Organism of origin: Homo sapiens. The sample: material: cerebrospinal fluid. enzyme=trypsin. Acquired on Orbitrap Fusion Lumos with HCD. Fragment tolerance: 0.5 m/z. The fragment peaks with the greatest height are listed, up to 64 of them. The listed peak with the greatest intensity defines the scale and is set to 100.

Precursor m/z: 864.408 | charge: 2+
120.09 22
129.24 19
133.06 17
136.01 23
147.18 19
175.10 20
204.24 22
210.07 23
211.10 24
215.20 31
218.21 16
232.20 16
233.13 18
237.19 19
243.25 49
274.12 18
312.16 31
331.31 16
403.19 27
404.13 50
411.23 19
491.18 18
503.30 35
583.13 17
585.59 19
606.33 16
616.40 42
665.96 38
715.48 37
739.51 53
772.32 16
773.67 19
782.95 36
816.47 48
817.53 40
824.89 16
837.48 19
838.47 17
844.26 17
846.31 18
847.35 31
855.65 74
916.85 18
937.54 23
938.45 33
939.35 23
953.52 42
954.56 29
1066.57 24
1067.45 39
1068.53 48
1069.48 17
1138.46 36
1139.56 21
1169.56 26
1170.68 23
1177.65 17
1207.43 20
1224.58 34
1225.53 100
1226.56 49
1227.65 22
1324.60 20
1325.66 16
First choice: no peptide assigned
Observed mass: 1726.801 Da